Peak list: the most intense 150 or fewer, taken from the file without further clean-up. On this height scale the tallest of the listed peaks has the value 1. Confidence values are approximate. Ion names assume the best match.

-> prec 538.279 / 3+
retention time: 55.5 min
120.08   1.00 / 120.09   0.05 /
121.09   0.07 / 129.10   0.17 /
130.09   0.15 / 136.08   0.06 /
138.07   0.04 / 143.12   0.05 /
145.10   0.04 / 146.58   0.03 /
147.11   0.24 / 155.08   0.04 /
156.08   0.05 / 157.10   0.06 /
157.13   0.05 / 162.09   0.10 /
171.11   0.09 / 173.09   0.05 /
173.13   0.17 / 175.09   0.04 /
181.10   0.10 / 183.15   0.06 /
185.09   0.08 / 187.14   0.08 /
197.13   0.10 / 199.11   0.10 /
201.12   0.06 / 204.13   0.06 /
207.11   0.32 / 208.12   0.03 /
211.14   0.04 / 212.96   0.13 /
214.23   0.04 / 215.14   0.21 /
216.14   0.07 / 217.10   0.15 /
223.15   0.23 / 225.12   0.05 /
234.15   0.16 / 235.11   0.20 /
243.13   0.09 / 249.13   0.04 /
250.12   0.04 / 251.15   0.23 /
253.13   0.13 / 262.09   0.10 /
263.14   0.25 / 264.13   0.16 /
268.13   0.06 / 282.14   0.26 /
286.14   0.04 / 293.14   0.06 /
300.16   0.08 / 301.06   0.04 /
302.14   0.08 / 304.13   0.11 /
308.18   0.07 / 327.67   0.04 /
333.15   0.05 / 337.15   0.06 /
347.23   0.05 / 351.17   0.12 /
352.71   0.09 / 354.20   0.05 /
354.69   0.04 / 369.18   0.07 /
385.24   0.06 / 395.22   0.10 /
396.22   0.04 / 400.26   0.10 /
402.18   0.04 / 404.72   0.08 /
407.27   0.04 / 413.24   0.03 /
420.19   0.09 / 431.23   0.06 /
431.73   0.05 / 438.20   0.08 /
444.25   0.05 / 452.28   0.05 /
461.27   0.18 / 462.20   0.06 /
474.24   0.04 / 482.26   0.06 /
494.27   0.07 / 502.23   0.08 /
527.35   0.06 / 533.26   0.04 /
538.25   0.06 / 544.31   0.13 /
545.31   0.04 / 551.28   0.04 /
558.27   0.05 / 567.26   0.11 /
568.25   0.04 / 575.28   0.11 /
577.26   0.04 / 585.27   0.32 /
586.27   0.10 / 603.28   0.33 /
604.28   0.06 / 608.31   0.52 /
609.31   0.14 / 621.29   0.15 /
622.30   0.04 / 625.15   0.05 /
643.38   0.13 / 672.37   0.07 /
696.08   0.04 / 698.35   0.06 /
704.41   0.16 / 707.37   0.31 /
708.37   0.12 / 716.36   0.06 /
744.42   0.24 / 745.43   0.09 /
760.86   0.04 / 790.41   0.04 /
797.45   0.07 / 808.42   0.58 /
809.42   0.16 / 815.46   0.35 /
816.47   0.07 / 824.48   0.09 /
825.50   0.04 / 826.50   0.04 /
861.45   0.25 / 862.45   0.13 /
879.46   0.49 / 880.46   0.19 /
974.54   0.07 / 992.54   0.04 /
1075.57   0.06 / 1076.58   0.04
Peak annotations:
imm F	120.08
imm F M+1	121.09
y1-H2O	129.10
y1-NH3	130.09
internal AT-CO	145.10
y1	147.11
internal AT-H2O	155.08
internal SP-CO	157.10
internal PT-CO	171.11
internal AT	173.09
internal TV-CO	173.13
internal PT-H2O	181.10
internal SP	185.09
internal TI-CO	187.14
internal TI-H2O	197.13
internal PT	199.11
internal TV	201.12
a2	207.11
a2 M+1	208.12
internal TI	215.14
y2-H2O	216.14
b2-H2O	217.10
y2	234.15
b2	235.11
internal M(ox)N	262.09
internal SPT-H2O	268.13
internal PTT-H2O	282.14
internal SPT	286.14
internal PTT	300.16
b3-H2O	304.13
y3	347.23
y6++	354.20
internal IATV	385.24
y7++	404.72
internal PTTI	413.24
y8-H2O++	431.23
y8-H2O++ M+1	431.73
y4-NH3	444.25
y4	461.27
internal TVM(ox)N	462.20
internal VM(ox)NL	474.24
b5-H2O	502.23
y5-CH4SO	544.31
y5-CH4SO M+1	545.31
b6-H2O	603.28
b6-H2O M+1	604.28
y5	608.31
y5 M+1	609.31
b6	621.29
y6-CH4SO	643.38
y6	707.37
y6 M+1	708.37
b7-H2O	716.36
y7-CH4SO	744.42
y7-CH4SO M+1	745.43
y7-H2O	790.41
y7	808.42
y7 M+1	809.42
y8-CH4SO	815.46
y8-CH4SO M+1	816.47
y8-H2O	861.45
y8-H2O M+1	862.45
y8	879.46
y8 M+1	880.46
y9-H2O	974.54
y9	992.54
y10-H2O	1075.57
y10-H2O M+1	1076.58
Shortlist:
#1 FSSPTTIATVM(ox)NLSK (confidence 99%)
Mods: oxidation on M11 | Elemental formula: C70H117N17O24S | Explained intensity: 66%

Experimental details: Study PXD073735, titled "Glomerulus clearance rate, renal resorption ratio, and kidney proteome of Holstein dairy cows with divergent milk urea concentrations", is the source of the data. Sample species: Bos taurus. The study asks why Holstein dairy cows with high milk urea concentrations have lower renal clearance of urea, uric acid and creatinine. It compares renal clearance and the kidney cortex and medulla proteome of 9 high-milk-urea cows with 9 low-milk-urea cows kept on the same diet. Sample conditions: strain: German Holstein; material: kidney cortex and medulla; medium: total mixed ration, 15% crude protein. Proteolytic enzyme: trypsin. The mass spectrometer used for acquisition was Q Exactive HF.